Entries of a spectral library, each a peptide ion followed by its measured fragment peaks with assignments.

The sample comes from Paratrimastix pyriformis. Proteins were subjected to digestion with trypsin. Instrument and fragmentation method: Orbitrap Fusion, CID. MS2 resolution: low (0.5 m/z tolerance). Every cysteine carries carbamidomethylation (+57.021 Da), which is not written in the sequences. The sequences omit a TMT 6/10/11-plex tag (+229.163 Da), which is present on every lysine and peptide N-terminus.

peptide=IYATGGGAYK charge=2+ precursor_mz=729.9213
m/z=230.2; h=31,
m/z=315.2; h=18; ion=a1,
m/z=343.3; h=58; ion=b1,
m/z=376.2; h=23; ion=y1,
m/z=463.2; h=10,
m/z=487.2; h=9,
m/z=506.4; h=48; ion=b2,
m/z=536.1; h=15,
m/z=539.3; h=19; ion=y2,
m/z=549.3; h=18; ion=a3,
m/z=574.9; h=12,
m/z=577.2; h=39; ion=b3,
m/z=595.2; h=11,
m/z=608.4; h=14,
m/z=610.2; h=13; ion=y3,
m/z=626.2; h=9,
m/z=634.0; h=10,
m/z=667.3; h=11; ion=y4,
m/z=672.0; h=11,
m/z=676.4; h=10,
m/z=677.0; h=13,
m/z=678.2; h=42; ion=b4,
m/z=687.4; h=9,
m/z=688.4; h=20,
m/z=696.4; h=13,
m/z=697.3; h=23,
m/z=698.2; h=43,
m/z=699.6; h=36,
m/z=700.7; h=13,
m/z=703.2; h=26,
m/z=707.8; h=17,
m/z=708.9; h=15,
m/z=710.2; h=13,
m/z=711.6; h=15,
m/z=713.8; h=39,
m/z=715.3; h=11,
m/z=717.3; h=23,
m/z=720.9; h=58; ion=prec-H2O++,
m/z=722.0; h=17,
m/z=724.4; h=23; ion=y5,
m/z=781.4; h=62; ion=y6,
m/z=803.4; h=9,
m/z=809.7; h=11,
m/z=852.5; h=10,
m/z=858.1; h=9,
m/z=882.3; h=53; ion=y7,
m/z=883.2; h=15; ion=y7 isotope,
m/z=920.4; h=13; ion=b8,
m/z=923.3; h=14,
m/z=953.5; h=55; ion=y8,
m/z=971.0; h=18,
m/z=972.2; h=9,
m/z=1083.6; h=16; ion=b9,
m/z=1098.6; h=10; ion=y9-H2O,
m/z=1101.6; h=12,
m/z=1116.6; h=100; ion=y9,
m/z=1117.5; h=15; ion=y9 isotope,
m/z=1158.6; h=14,
m/z=1229.9; h=23,
m/z=1300.7; h=17,
m/z=1301.7; h=17,
m/z=1302.7; h=37,
m/z=1303.7; h=45,
m/z=1304.8; h=27
Confidence: near certain

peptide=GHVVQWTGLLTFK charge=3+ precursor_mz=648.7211
m/z=237.3; h=5,
m/z=311.0; h=3,
m/z=376.2; h=39; ion=y1,
m/z=377.3; h=7; ion=y1 isotope,
m/z=455.0; h=4,
m/z=468.8; h=10; ion=b6++,
m/z=472.6; h=8,
m/z=473.3; h=79,
m/z=474.3; h=18,
m/z=510.3; h=10; ion=b7-H2O++,
m/z=511.0; h=6,
m/z=519.6; h=18; ion=b7++,
m/z=523.4; h=48; ion=y2 or b3,
m/z=524.4; h=11,
m/z=539.0; h=19; ion=b8-H2O++,
m/z=548.0; h=38; ion=b8++,
m/z=549.5; h=3,
m/z=554.8; h=13,
m/z=587.8; h=33,
m/z=588.8; h=7,
m/z=590.6; h=25,
m/z=595.5; h=5,
m/z=598.2; h=4,
m/z=604.6; h=83; ion=b9++,
m/z=620.8; h=100,
m/z=622.3; h=8; ion=b4,
m/z=624.4; h=49; ion=y3,
m/z=625.5; h=17; ion=y3 isotope,
m/z=636.9; h=11,
m/z=638.8; h=3,
m/z=639.4; h=3,
m/z=640.3; h=5,
m/z=642.8; h=6,
m/z=658.6; h=75,
m/z=660.1; h=5,
m/z=661.1; h=30; ion=b10++,
m/z=674.6; h=4,
m/z=702.7; h=43,
m/z=707.7; h=90,
m/z=709.0; h=4,
m/z=711.7; h=60; ion=y10++ or b11++,
m/z=719.5; h=5; ion=y4-H2O,
m/z=720.5; h=3,
m/z=733.5; h=7,
m/z=734.7; h=7,
m/z=737.4; h=22; ion=y4,
m/z=738.6; h=7; ion=y4 isotope,
m/z=750.4; h=5; ion=b5,
m/z=751.3; h=3,
m/z=775.8; h=12,
m/z=776.5; h=25,
m/z=785.1; h=13; ion=b12++,
m/z=831.8; h=15,
m/z=832.7; h=4,
m/z=849.0; h=4,
m/z=881.3; h=25,
m/z=889.6; h=3; ion=y6-H2O,
m/z=907.5; h=6; ion=y6,
m/z=908.6; h=6,
m/z=930.3; h=10,
m/z=931.2; h=30,
m/z=987.4; h=26,
m/z=1008.6; h=4; ion=y7,
m/z=1061.0; h=6
Confidence: near certain

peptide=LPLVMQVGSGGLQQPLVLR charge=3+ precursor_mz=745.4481
m/z=288.2; h=26; ion=y2,
m/z=343.3; h=10; ion=b1,
m/z=392.3; h=7; ion=b5++,
m/z=456.4; h=12; ion=b6++,
m/z=505.8; h=36; ion=b7++,
m/z=524.0; h=6,
m/z=534.3; h=18; ion=b8++,
m/z=553.4; h=8; ion=b3,
m/z=573.4; h=5,
m/z=577.8; h=9; ion=b9++,
m/z=597.3; h=75; ion=y5,
m/z=598.9; h=7,
m/z=612.8; h=6; ion=y12++,
m/z=625.9; h=6; ion=b11-H2O++,
m/z=628.3; h=10,
m/z=629.2; h=10,
m/z=629.8; h=11,
m/z=634.9; h=60; ion=b11++,
m/z=638.4; h=14,
m/z=639.4; h=30,
m/z=640.4; h=12,
m/z=644.6; h=80,
m/z=652.6; h=34; ion=b4,
m/z=682.3; h=7; ion=b12-H2O++,
m/z=685.5; h=13,
m/z=686.3; h=12,
m/z=691.5; h=23; ion=b12++,
m/z=697.5; h=100,
m/z=715.7; h=8,
m/z=725.4; h=38; ion=y6,
m/z=726.3; h=8; ion=y6 isotope,
m/z=727.3; h=11,
m/z=728.2; h=8,
m/z=733.5; h=22,
m/z=736.3; h=10,
m/z=737.0; h=6,
m/z=755.0; h=9,
m/z=783.9; h=55,
m/z=804.8; h=57,
m/z=810.4; h=11; ion=b14-H2O++,
m/z=819.5; h=56; ion=b14++,
m/z=853.6; h=36; ion=y7,
m/z=861.1; h=10,
m/z=911.6; h=20; ion=b6,
m/z=924.6; h=11; ion=b16++,
m/z=937.4; h=6,
m/z=947.4; h=6,
m/z=949.0; h=6,
m/z=957.7; h=11,
m/z=966.3; h=53; ion=y8,
m/z=974.3; h=72; ion=b17++,
m/z=1010.8; h=30; ion=b7,
m/z=1023.6; h=13; ion=y9,
m/z=1030.8; h=24; ion=b18++,
m/z=1046.6; h=17,
m/z=1047.5; h=23,
m/z=1048.4; h=10,
m/z=1049.2; h=8,
m/z=1067.7; h=6; ion=b8,
m/z=1080.7; h=7; ion=y10,
m/z=1154.7; h=6; ion=b9,
m/z=1167.7; h=8; ion=y11,
m/z=1224.8; h=12; ion=y12,
m/z=1638.0; h=8; ion=b14
Confidence: near certain

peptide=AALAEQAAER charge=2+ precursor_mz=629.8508
m/z=230.2; h=42,
m/z=273.2; h=20; ion=a1,
m/z=301.3; h=39; ion=b1,
m/z=340.1; h=6,
m/z=343.2; h=16,
m/z=344.3; h=13,
m/z=358.2; h=11; ion=y3-NH3,
m/z=372.2; h=44; ion=b2,
m/z=375.2; h=6; ion=y3,
m/z=376.2; h=13,
m/z=407.2; h=16,
m/z=429.2; h=7; ion=y4-NH3,
m/z=442.8; h=28,
m/z=446.2; h=15; ion=y4,
m/z=457.3; h=9; ion=a3,
m/z=483.2; h=13,
m/z=485.3; h=64; ion=b3,
m/z=486.1; h=6; ion=b3 isotope,
m/z=499.2; h=6,
m/z=508.9; h=6,
m/z=513.2; h=13,
m/z=542.6; h=6,
m/z=544.2; h=13,
m/z=556.4; h=75; ion=b4,
m/z=557.3; h=9; ion=b4 isotope,
m/z=574.1; h=81; ion=y5,
m/z=602.9; h=8,
m/z=606.6; h=7,
m/z=607.2; h=6,
m/z=608.8; h=52,
m/z=611.6; h=7,
m/z=612.2; h=6,
m/z=615.0; h=17,
m/z=618.6; h=24,
m/z=620.9; h=77; ion=prec-H2O++,
m/z=657.3; h=10,
m/z=685.3; h=100; ion=b5,
m/z=686.4; h=7,
m/z=703.2; h=22; ion=y6,
m/z=715.2; h=10,
m/z=750.5; h=7,
m/z=757.0; h=13,
m/z=774.3; h=57; ion=y7,
m/z=776.9; h=11,
m/z=808.8; h=6,
m/z=813.3; h=48; ion=b6,
m/z=850.6; h=14,
m/z=884.5; h=43; ion=b7,
m/z=887.4; h=48; ion=y8,
m/z=916.4; h=10,
m/z=955.6; h=43; ion=b8,
m/z=957.1; h=6,
m/z=958.4; h=62; ion=y9,
m/z=1029.5; h=34,
m/z=1083.4; h=6,
m/z=1084.5; h=64; ion=b9,
m/z=1085.4; h=11; ion=b9 isotope,
m/z=1086.7; h=12,
m/z=1100.5; h=27,
m/z=1101.6; h=39,
m/z=1102.6; h=21,
m/z=1103.5; h=63,
m/z=1104.5; h=52,
m/z=1105.4; h=8
Confidence: near certain

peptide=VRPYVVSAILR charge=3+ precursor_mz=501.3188
m/z=156.1; h=5,
m/z=175.1; h=21; ion=y1,
m/z=230.3; h=4,
m/z=243.1; h=8; ion=b2++,
m/z=261.1; h=4,
m/z=271.2; h=7,
m/z=283.2; h=6,
m/z=308.3; h=5,
m/z=329.3; h=6; ion=b1,
m/z=350.8; h=13,
m/z=359.3; h=4,
m/z=364.5; h=4,
m/z=373.3; h=6; ion=b4++,
m/z=376.4; h=5,
m/z=401.1; h=6,
m/z=408.9; h=14,
m/z=414.3; h=4,
m/z=422.6; h=11; ion=b5++,
m/z=423.4; h=4,
m/z=443.3; h=7,
m/z=456.8; h=4,
m/z=458.4; h=8,
m/z=468.2; h=12; ion=b2-NH3,
m/z=472.3; h=27; ion=y4,
m/z=479.8; h=6,
m/z=480.9; h=4,
m/z=483.3; h=4,
m/z=485.4; h=10; ion=b2,
m/z=486.3; h=6,
m/z=491.3; h=6,
m/z=492.6; h=8,
m/z=495.3; h=22; ion=prec-H2O+++,
m/z=506.9; h=4; ion=b7-H2O++,
m/z=516.0; h=19; ion=b7++,
m/z=536.2; h=4,
m/z=537.5; h=9,
m/z=542.4; h=18; ion=b8-H2O++ or y5-NH3,
m/z=544.2; h=4,
m/z=551.4; h=100; ion=b8++,
m/z=559.3; h=46; ion=y5,
m/z=560.4; h=7; ion=y5 isotope,
m/z=564.6; h=4,
m/z=580.3; h=5,
m/z=581.3; h=5,
m/z=594.1; h=9,
m/z=607.1; h=6,
m/z=607.9; h=88; ion=b9++,
m/z=636.9; h=9,
m/z=658.4; h=45; ion=y6,
m/z=659.5; h=8; ion=y6 isotope,
m/z=664.5; h=43; ion=b10++,
m/z=673.4; h=84,
m/z=674.4; h=34,
m/z=687.5; h=4,
m/z=693.6; h=5,
m/z=694.6; h=5,
m/z=728.4; h=22; ion=b4-NH3,
m/z=729.4; h=7; ion=b4-NH3 isotope,
m/z=757.5; h=12; ion=y7,
m/z=827.4; h=12,
m/z=828.4; h=4,
m/z=1017.6; h=8; ion=y9,
m/z=1101.8; h=6,
m/z=1214.8; h=6; ion=b9
Confidence: near certain